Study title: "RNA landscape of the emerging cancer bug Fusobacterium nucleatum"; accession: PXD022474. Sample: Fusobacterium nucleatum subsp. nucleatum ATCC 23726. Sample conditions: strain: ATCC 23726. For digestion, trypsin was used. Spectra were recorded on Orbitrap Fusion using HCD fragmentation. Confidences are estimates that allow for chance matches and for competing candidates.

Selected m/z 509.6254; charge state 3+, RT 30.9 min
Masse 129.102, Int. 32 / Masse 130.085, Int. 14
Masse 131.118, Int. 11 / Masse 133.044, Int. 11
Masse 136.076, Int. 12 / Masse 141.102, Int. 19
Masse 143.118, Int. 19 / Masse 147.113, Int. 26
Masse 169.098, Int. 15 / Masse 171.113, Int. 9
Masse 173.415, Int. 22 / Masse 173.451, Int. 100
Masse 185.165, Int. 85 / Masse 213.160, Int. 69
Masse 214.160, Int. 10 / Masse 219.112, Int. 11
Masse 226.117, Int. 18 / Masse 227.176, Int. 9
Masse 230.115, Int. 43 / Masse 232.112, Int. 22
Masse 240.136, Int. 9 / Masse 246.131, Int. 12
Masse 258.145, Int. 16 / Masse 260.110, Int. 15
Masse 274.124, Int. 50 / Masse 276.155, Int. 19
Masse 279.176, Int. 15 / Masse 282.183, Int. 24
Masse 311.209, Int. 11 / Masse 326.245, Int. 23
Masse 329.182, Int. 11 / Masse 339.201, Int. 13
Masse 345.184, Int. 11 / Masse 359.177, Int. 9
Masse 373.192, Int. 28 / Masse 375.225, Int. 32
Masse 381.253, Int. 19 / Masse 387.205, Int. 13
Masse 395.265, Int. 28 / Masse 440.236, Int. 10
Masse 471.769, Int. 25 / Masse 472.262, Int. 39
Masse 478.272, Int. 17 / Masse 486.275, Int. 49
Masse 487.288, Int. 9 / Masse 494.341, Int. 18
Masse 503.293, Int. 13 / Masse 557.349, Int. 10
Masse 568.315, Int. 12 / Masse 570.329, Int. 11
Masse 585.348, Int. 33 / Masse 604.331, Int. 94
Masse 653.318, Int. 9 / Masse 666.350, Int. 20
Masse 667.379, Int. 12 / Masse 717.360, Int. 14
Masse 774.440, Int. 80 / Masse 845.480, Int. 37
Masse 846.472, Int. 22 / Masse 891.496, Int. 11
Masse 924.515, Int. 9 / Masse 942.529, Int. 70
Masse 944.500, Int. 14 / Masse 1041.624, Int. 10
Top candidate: VIIC[Carbamidomethyl]VPAGITQVEK
Estimated probability: 0.99
Molecular formula: C68H119N17O20S
Precursor error: +0.4 ppm
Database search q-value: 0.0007
Taxon: Fusobacterium nucleatum
Measured neutral mass: 1525.854 Da
Order not fixed by the main ion series: V1-I2, G8-I9, T10-Q11
Fragment ions:
Masse 129.102, Int. 32 "y1-H2O" / Masse 130.085, Int. 14 "y1-NH3"
Masse 131.118, Int. 11 "?" / Masse 133.044, Int. 11 "imm. C(cam)"
Masse 136.076, Int. 12 "?" / Masse 141.102, Int. 19 "PA-CO internal"
Masse 143.118, Int. 19 "GI-CO internal" / Masse 147.113, Int. 26 "y1"
Masse 169.098, Int. 15 "PA internal" / Masse 171.113, Int. 9 "GI internal"
Masse 173.415, Int. 22 "?" / Masse 173.451, Int. 100 "?"
Masse 185.165, Int. 85 "a2" / Masse 213.160, Int. 69 "b2"
Masse 214.160, Int. 10 "?" / Masse 219.112, Int. 11 "?"
Masse 226.117, Int. 18 "PAG internal" / Masse 227.176, Int. 9 "II internal"
Masse 230.115, Int. 43 "TQ internal" / Masse 232.112, Int. 22 "?"
Masse 240.136, Int. 9 "?" / Masse 246.131, Int. 12 "?"
Masse 258.145, Int. 16 "y2-H2O" / Masse 260.110, Int. 15 "?"
Masse 274.124, Int. 50 "IC[Carbamidomethyl] internal" / Masse 276.155, Int. 19 "y2"
Masse 279.176, Int. 15 "?" / Masse 282.183, Int. 24 "?"
Masse 311.209, Int. 11 "?" / Masse 326.245, Int. 23 "b3"
Masse 329.182, Int. 11 "TQV internal" / Masse 339.201, Int. 13 "PAGI internal"
Masse 345.184, Int. 11 "?" / Masse 359.177, Int. 9 "?"
Masse 373.192, Int. 28 "IC[Carbamidomethyl]V internal" / Masse 375.225, Int. 32 "y3"
Masse 381.253, Int. 19 "?" / Masse 387.205, Int. 13 "IIC[Carbamidomethyl] internal"
Masse 395.265, Int. 28 "?" / Masse 440.236, Int. 10 "?"
Masse 471.769, Int. 25 "y9++" / Masse 472.262, Int. 39 "?"
Masse 478.272, Int. 17 "?" / Masse 486.275, Int. 49 "b4"
Masse 487.288, Int. 9 "?" / Masse 494.341, Int. 18 "?"
Masse 503.293, Int. 13 "?" / Masse 557.349, Int. 10 "a5"
Masse 568.315, Int. 12 "PAGITQ internal" / Masse 570.329, Int. 11 "?"
Masse 585.348, Int. 33 "b5" / Masse 604.331, Int. 94 "y5"
Masse 653.318, Int. 9 "?" / Masse 666.350, Int. 20 "?"
Masse 667.379, Int. 12 "?" / Masse 717.360, Int. 14 "?"
Masse 774.440, Int. 80 "y7" / Masse 845.480, Int. 37 "y8"
Masse 846.472, Int. 22 "?" / Masse 891.496, Int. 11 "?"
Masse 924.515, Int. 9 "y9-H2O" / Masse 942.529, Int. 70 "y9"
Masse 944.500, Int. 14 "?" / Masse 1041.624, Int. 10 "?"